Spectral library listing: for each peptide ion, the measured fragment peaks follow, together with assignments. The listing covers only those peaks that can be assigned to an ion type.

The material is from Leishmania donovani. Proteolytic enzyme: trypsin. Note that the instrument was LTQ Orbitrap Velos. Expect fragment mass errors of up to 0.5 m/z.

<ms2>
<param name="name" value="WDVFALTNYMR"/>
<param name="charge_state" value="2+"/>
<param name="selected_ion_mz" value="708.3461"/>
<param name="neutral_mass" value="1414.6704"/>
<moz>285.12 302.09 401.23 469.22 520.27 583.24 619.34 684.36 732.43 797.41 850.45 868.45 1015.55 1114.51 1229.70 1241.61</moz>
<abundance>18 33 27 12 22 32 26 100 21 70 9 70 84 30 15 7</abundance>
<label>"b2-NH3" "b2" "b3" "y3" "a4" "y4" "b5" "y5" "b6" "y6" "y7-H2O" "y7" "y8" "y9" "y10" "b10"</label>
</ms2>
Match confidence: 99%

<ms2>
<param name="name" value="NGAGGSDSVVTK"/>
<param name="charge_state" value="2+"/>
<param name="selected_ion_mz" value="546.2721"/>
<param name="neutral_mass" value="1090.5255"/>
<moz>172.17 226.04 230.05 243.16 248.18 272.24 283.12 300.07 347.12 646.36 648.32 792.53 844.27 849.40 920.52</moz>
<abundance>8 10 7 22 10 8 18 5 6 5 5 19 7 100 9</abundance>
<label>"b2" "b3-NH3" "y2-H2O" "b3" "y2" "a4" "b4-NH3" "b4" "y3" "b8" "y6" "y8" "b10" "y9" "y10"</label>
</ms2>
Match confidence: 99%

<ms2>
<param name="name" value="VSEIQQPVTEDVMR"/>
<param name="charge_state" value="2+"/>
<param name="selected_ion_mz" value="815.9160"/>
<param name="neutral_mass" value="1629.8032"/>
<moz>298.17 316.15 429.22 520.21 539.32 657.38 685.40 750.36 946.43 1057.57 1074.66 1202.59</moz>
<abundance>4 4 8 6 7 11 15 16 100 6 20 11</abundance>
<label>"b3-H2O" "b3" "b4" "y4" "b5-H2O" "a6" "b6" "y6" "y8" "y9-NH3" "y9" "y10"</label>
</ms2>
Match confidence: 99%

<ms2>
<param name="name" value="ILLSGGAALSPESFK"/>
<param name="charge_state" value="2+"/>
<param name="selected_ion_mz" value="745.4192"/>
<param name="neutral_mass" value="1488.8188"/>
<moz>381.17 409.19 589.33 607.26 665.43 683.40 694.30 695.46 778.43 796.51 807.37 865.45 878.42 883.44 949.57 980.43 1006.49 1063.53 1150.57 1263.62</moz>
<abundance>11 37 19 50 17 31 100 14 31 41 56 13 43 22 20 40 32 30 57 19</abundance>
<label>"y3" "b4-H2O" "y5-H2O" "y5" "b8-H2O" "b8" "y6" "y6 isotope" "b9-H2O" "b9" "y7" "b10-H2O" "y8" "b10" "y9" "b11" "y10" "y11" "y12" "y13"</label>
</ms2>
Match confidence: 99%

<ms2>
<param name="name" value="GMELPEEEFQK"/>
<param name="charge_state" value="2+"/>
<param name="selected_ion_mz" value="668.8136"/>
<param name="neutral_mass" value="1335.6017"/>
<moz>257.25 318.00 403.32 414.21 422.25 431.11 453.88 528.18 809.35 889.32 906.43 915.46 1019.47 1148.56</moz>
<abundance>3 12 4 2 4 14 3 2 3 2 100 5 9 3</abundance>
<label>"y2-H2O" "b3" "a4" "b4-NH3" "y3" "b4" "y7++" "b5" "y6" "y7-NH3" "y7" "b8" "y8" "y9"</label>
</ms2>
Match confidence: 99%